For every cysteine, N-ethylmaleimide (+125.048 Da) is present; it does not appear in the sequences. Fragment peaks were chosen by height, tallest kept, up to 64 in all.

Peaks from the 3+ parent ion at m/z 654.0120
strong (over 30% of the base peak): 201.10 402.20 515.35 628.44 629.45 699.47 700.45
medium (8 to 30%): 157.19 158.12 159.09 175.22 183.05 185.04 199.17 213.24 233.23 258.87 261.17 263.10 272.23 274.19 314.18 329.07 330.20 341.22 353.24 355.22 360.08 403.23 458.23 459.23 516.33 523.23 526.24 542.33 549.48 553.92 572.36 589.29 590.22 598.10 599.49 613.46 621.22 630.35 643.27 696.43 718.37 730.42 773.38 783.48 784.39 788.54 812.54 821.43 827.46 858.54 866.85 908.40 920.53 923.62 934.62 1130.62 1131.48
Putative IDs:
  FLSQIESDCLALLQVR (99%)
Modifications: only the fixed ones
Elemental formula: C87H142N22O27S
Calculated monoisotopic mass: 1959.0135 Da
Precursor error: +0.3 ppm
Matched intensity: 47%
Bond coverage: 11 of 15
Precursor neutral mass: 1959.014 Da
Residues whose order the peaks leave open: F1-L2, S3-I5, S7-D8
Marked peaks:
ion	m/z
y(1)	175.22
a(2)	233.23
b(2)	261.17
y(2)	274.19
b(3)-18	330.20
y(3)	402.20
y(3) M+1	403.23
b(4)-18	458.23
y(4)	515.35
y(4) M+1	516.33
b(5)-17	572.36
b(5)	589.29
y(5)	628.44
y(5) M+1	629.45
y(6)	699.47
y(6) M+1	700.45
b(6)	718.37
y(7)	812.54
b(8)	920.53

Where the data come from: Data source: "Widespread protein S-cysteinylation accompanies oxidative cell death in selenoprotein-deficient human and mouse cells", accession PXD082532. The study covers Homo sapiens and Mus musculus. Digestion protease: trypsin. Note that the data were acquired on Orbitrap Fusion Lumos with HCD fragmentation. The fragment scans are low resolution (about ±0.5 m/z).